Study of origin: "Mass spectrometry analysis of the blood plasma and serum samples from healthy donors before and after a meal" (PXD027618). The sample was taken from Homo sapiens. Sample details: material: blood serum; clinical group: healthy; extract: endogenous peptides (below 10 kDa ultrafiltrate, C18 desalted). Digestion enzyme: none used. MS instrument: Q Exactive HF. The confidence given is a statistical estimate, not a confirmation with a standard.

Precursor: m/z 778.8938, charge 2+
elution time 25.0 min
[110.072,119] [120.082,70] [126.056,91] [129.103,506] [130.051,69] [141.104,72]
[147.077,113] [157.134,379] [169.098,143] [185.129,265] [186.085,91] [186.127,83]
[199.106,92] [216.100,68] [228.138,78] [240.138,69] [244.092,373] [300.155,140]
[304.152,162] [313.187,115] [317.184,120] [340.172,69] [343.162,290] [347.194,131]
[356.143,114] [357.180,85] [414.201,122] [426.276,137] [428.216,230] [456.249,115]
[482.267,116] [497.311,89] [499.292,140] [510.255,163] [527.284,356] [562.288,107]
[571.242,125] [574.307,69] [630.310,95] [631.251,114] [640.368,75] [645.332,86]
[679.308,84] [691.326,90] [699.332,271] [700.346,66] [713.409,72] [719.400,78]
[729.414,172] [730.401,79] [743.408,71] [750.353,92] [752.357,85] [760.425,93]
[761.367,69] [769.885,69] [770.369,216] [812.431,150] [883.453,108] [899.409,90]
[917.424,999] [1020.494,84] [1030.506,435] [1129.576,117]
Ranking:
1. AIDQVLPEESQKAE	firm
PTMs: none
Error: +0.1 ppm
Intensity explained: 52%
Bonds covered: 8 of 13
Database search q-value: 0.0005
Species: Homo sapiens
Order not shown by the fragments: A1-I2, P7-E8, S10-Q11, K12-E14
Assignments: y1-H2O+ at 130.051; a2+ at 157.134; b2+ at 185.129; int(SQ) at 216.100; int(DQ) at 244.092; b3+ at 300.155; int(DQV) at 343.162; y3+ at 347.194; int(IDQ) at 357.180; b4+ at 428.216; int(IDQV) at 456.249; a5+ at 499.292; b5-NH3+ at 510.255; b5+ at 527.284; y5+ at 562.288; b6+ at 640.368; y6+ at 691.326; int(PEESQK) at 699.332; parent-H2O++ at 769.885; y8-H2O+ at 899.409; y8+ at 917.424; y9+ at 1030.506; y10+ at 1129.576